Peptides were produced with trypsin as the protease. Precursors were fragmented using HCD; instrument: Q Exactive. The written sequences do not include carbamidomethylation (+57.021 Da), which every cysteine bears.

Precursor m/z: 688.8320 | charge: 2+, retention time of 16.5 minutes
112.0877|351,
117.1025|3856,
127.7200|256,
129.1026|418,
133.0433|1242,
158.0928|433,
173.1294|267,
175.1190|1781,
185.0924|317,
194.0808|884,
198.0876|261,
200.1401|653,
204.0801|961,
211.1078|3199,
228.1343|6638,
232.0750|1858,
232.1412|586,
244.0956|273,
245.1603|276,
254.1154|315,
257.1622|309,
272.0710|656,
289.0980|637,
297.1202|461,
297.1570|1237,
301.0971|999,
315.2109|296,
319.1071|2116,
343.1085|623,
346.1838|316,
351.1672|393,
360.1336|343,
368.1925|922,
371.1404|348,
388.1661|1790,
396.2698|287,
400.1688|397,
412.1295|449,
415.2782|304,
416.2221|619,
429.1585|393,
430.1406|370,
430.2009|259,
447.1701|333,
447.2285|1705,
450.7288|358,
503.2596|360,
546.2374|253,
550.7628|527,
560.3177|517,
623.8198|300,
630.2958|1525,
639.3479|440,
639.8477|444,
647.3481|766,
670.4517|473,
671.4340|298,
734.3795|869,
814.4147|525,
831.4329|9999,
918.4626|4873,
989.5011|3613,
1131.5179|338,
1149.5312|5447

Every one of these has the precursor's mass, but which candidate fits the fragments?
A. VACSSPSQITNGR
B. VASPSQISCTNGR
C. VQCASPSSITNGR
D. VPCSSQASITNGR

Choice C, VQCASPSSITNGR. Series b and y, matched ions: 5 for A, 4 for B, 15 for C and 6 for D.

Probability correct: 0.99
Ions assigned:
  831.4329 y(8)
  228.1343 b(2)
  1149.5312 y(11)
  918.4626 y(9)
  989.5011 y(10)
  211.1078 b(2)-NH3
  319.1071 int(CAS)
  232.0750 int(CA)
  388.1661 b(3)
  175.1190 y(1)
  447.2285 y(4)
  630.2958 y(12)-H2O(2+)
  133.0433 imm C(cam)
  301.0971 int(CAS-H2O)
  204.0801 int(CA-CO)
  734.3795 y(7)
  647.3481 y(6)
  200.1401 a(2)
  289.0980 int(QC)
  416.2221 y(8)(2+)
  232.1412 y(2)
  814.4147 y(8)-NH3
  560.3177 y(5)
  158.0928 y(1)-NH3
  450.7288 y(9)-H2O(2+)
  112.0877 imm R-NH3
  371.1404 b(3)-NH3
  360.1336 int(QCA)
  1131.5179 y(11)-H2O
  185.0924 int(SP)
  346.1838 y(3)
  430.2009 y(4)-NH3
  546.2374 b(5)